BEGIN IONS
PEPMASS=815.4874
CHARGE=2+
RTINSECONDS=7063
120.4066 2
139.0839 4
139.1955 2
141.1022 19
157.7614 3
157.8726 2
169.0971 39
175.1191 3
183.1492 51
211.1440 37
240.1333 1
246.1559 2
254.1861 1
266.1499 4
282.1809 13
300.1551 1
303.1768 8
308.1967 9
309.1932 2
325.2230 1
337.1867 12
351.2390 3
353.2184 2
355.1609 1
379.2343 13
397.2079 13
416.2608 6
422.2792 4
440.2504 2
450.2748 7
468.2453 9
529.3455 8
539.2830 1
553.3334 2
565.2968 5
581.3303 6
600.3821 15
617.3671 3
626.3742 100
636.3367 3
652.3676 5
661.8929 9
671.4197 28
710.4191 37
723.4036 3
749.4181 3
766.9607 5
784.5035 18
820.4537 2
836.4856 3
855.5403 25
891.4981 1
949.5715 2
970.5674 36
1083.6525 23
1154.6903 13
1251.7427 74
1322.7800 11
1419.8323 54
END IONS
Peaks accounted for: 141.1022 internal-PA-CO, 169.0971 internal-PA, 175.1191 y1, 183.1492 a2, 211.1440 b2, 240.1333 internal-APA, 246.1559 y2, 266.1499 internal-PAP, 282.1809 internal-IPA, 300.1551 internal-ALD, 303.1768 y3, 308.1967 b3, 337.1867 internal-PAPA, 351.2390 a4, 353.2184 internal-APAL, 379.2343 b4, 397.2079 internal-PALD, 416.2608 y4, 468.2453 internal-PALDA, 529.3455 y5, 565.2968 internal-PAPALD, 581.3303 internal-PALDAL, 600.3821 y6, 617.3671 y13-H2O(2+), 626.3742 y13(2+), 661.8929 y14(2+), 671.4197 y7, 710.4191 y15(2+), 766.9607 y16(2+), 784.5035 y8, 855.5403 y9, 970.5674 y10, 1083.6525 y11, 1154.6903 y12, 1251.7427 y13, 1322.7800 y14, 1419.8323 y15
Proposed sequence: PIPAPALDALAALLGAR
Confidence: 99%
Modifications: none
Chemical formula: C75H128N20O20
Calculated mass: 1628.9614 Da
Intensity explained: 93%
Protein: D-lactate dehydrogenase (cytochrome) (Pden_2187, A1B435)
Residues: 2-18
Taxon: Paracoccus denitrificans
Observed mass: 1628.960 Da
Residues the ladder does not order: none

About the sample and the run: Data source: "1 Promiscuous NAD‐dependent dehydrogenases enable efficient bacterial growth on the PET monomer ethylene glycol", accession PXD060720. Sample species: Paracoccus denitrificans SD1. Conditions of this sample: material: cells. Proteins were subjected to digestion with trypsin. Instrument: Orbitrap Exploris 480 (fragmentation by HCD).